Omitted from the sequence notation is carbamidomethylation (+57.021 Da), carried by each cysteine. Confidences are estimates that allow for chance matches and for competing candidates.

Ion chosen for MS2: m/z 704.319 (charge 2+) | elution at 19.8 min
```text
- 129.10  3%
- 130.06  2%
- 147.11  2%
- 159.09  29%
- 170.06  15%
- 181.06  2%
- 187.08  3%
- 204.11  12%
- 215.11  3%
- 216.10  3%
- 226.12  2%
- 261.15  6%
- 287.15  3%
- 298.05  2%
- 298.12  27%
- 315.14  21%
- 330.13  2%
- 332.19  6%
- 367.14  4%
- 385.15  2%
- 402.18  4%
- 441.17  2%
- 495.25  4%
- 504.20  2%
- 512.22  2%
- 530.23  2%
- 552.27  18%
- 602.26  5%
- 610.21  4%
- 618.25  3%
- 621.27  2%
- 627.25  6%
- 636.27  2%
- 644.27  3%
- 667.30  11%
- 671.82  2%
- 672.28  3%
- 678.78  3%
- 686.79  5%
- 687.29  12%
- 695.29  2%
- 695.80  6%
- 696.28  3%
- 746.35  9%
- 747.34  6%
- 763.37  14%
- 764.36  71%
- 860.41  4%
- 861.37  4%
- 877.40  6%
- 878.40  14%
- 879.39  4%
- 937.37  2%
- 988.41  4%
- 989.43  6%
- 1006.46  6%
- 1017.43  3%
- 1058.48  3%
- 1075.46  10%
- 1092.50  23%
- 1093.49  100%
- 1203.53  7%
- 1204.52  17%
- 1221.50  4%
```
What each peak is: 147.11: y1 | 261.15: y2 | 332.19: y3 | 495.25: y4 | 552.27: y5 | 667.30: y6 | 764.36: y7 | 878.40: y8 | 1006.46: y9 | 1093.49: y10 | 315.14: b2 | 402.18: b3 | 530.23: b4 | 644.27: b5 | 861.37: y8-NH3 | 989.43: y9-NH3 | 1075.46: y10-H2O | 1203.53: y11-H2O | 1204.52: y11-NH3 | 602.26: y11-H2O²⁺ | 298.12: b2-NH3 | 385.15: b3-NH3 | 512.22: b4-H2O | 627.25: b5-NH3 | 287.15: a2 | 695.80: precursor-NH3²⁺ | 216.10: int. QS | 504.20: int. PN(deam)GYA | 618.25: int. PN(deam)GYAN | 159.09: Imm-W
Top candidate: WQSQNPN(deam)GYANK
Posterior probability: 99%
Other possibilities: none found
Mods: deamidation on N7 | Chemical formula: C61H86N18O21 | Theoretical neutral mass: 1406.6215 Da | Protein: UDP-glucose 4-epimerase (Gale, Q9W0P5) | Position in protein: 339-350 | Protein's organism: Drosophila melanogaster | Precursor neutral mass: 1406.623 Da

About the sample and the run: The sample analysed here came from Drosophila melanogaster. S2 nuclear extract immunoprecipitated with antibody-coupled protein A Sepharose, SDS elution, TCA precipitation, SDC reduction/alkylation, trypsin digestion, SDB-RPS StageTip cleanup; nanoLC C18 reverse phase, Orbitrap Fusion Lumos, DDA with HCD. Conditions of this sample: strain: S2 cells; material: nuclear extract; extract: immunoprecipitation eluate. Enzyme used for proteolysis: trypsin. For these measurements the instrument was Orbitrap Fusion Lumos.